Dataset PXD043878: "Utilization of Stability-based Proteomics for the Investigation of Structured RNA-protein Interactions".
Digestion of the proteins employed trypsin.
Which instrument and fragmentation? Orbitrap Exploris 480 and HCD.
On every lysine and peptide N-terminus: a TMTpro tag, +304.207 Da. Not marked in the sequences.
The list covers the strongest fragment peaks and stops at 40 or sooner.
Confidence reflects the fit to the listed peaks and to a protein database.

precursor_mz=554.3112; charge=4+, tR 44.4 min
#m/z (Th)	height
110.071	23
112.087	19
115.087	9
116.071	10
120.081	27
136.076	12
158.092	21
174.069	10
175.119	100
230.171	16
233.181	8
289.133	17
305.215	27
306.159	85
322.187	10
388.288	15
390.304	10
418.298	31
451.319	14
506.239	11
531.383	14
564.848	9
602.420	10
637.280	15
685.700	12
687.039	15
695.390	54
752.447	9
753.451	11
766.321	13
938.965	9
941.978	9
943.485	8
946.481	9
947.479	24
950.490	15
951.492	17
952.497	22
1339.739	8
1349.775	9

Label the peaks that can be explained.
{"y1": 175.119, "y2": 306.159, "y4": 506.239, "y5": 637.280, "y6": 766.321, "b1": 418.298, "b2": 531.383, "b3": 602.420, "y1-NH3": 158.092, "y2-NH3": 289.133, "a1": 390.304, "imm. R-NH3": 112.087, "cleaved tag": 305.215}

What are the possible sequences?
#1 LLAEKEREMAEMR, probability 99%